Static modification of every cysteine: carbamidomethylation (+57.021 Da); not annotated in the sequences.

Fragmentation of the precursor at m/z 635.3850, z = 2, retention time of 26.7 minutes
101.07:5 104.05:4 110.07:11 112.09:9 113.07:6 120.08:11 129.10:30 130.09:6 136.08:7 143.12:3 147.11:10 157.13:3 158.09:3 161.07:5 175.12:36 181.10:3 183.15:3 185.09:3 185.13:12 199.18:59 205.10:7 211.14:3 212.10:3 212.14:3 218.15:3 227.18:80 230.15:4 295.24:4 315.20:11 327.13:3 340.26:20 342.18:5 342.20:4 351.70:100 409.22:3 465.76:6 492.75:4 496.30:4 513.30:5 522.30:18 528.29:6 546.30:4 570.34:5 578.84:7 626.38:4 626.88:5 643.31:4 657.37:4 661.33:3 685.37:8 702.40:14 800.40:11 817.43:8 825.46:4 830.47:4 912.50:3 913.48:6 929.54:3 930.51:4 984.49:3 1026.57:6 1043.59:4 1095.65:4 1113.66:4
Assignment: ILLIDGGGSLRR
Probability correct: 99%
PTMs: none
Molecular formula: C55H100N18O16
Precursor mass error: -0.8 ppm
Explained intensity: 66%
Bond coverage: 6 of 11
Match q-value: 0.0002
Neutral mass: 1268.755 Da
What each peak is: immonium R-NH3 112.09 | y1-NH3 158.09 | y1 175.12 | a2 199.18 | b2 227.18 | b3 340.26 | int(LID) 342.20 | y7 2+ 351.70 | y8 2+ 409.22 | y9 2+ 465.76 | y10 2+ 522.30 | y5-H2O 570.34 | y11 2+ 578.84 | precursor-H2O 2+ 626.38 | precursor-H2O 2+ M+1 626.88 | y7-NH3 685.37 | y7 702.40 | y8-NH3 800.40 | y8 817.43 | y9-H2O 912.50 | y9-NH3 913.48 | y9 930.51 | y10-NH3 1026.57 | y10 1043.59 | b11 1095.65

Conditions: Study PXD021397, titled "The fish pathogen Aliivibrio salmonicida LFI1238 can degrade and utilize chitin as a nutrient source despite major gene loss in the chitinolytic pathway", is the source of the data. Sampled organism(s): Aliivibrio salmonicida LFI1238. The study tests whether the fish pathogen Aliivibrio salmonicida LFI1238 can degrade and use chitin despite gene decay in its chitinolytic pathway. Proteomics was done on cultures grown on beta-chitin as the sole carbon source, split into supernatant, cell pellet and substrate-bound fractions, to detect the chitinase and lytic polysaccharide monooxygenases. Sample conditions: strain: LFI1238; medium: minimal medium with 1% beta-chitin as sole carbon source; time: mid-exponential phase. The protease here was trypsin. Setup: Q Exactive, HCD.